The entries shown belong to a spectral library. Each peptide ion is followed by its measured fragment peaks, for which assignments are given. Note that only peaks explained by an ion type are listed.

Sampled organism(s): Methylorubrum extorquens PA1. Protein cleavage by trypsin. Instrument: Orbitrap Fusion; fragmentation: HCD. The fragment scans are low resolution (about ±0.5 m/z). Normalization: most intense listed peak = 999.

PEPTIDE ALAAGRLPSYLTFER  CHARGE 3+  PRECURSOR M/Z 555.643
120.2 39 imm(F)
136.1 20 imm(Y)
157.0 242 y1-H2O or a2
175.1 68 y1
185.1 145 b2
256.2 30 b3
552.3 74 y4
653.4 18 b7
665.4 35 y5
670.1 120 y11^2
705.6 290 y12^2
741.1 999 y13^2
1012.6 31 y8
1013.7 18 y8 iso1
Estimated probability: 99%

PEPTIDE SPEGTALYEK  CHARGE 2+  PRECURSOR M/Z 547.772
129.2 304 y1-H2O
136.1 114 imm(Y)
147.2 185 y1
157.1 584 a2
185.2 460 b2
276.2 119 y2
296.2 98 b3-H2O
314.1 189 b3
439.3 282 y3
440.4 107 y3 iso1
455.9 117 y8^2
504.4 999 y9^2
552.3 93 y4
623.5 220 y5
781.5 734 y7
782.5 186 y7 iso1
892.5 237 y8-H2O
910.5 493 y8
911.6 142 y8 iso1
Estimated probability: 99%

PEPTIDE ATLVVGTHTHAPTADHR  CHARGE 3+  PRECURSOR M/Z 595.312
173.1 212 b2
268.2 684 b3-H2O
286.1 268 b3
312.1 660 y2
467.4 288 y13^3
509.4 181 b10^2
571.9 216 y10^2 or y16^3
641.9 197 y12-H2O^2
650.9 496 y12^2
696.4 431 y6
697.4 208 y6 iso1
700.6 999 y13^2
741.0 175 y14-H2O^2
749.8 174 y14^2
767.4 203 y7
806.6 252 y15^2
904.4 219 y8
Estimated probability: 99%

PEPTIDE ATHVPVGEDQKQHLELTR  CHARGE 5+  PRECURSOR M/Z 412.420
110.2 382 imm(H)
173.2 333 b2
175.2 408 y1
276.1 364 y2
292.2 256 b3-H2O
310.1 897 b3
381.2 334 a4
389.3 850 y3
423.4 449 y10^3
485.4 962 y12^3
518.2 999 y4 or b10^2
631.4 529 y5
632.5 264 y5 iso1
634.6 530 y10^2
727.8 416 y12^2
768.5 567 y6
Estimated probability: 99%

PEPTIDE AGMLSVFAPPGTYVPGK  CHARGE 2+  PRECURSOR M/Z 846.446
120.2 149 imm(F)
129.1 138 b2
147.1 169 y1
260.2 258 b3
283.2 189 y3-H2O
301.1 829 y3
345.3 121 a4
400.3 161 y4
458.4 143 y9^2
460.3 131 b5
721.8 465 y7
915.6 999 y9
986.6 315 y10
987.7 195 y10 iso1
1133.7 234 y11
Estimated probability: 99%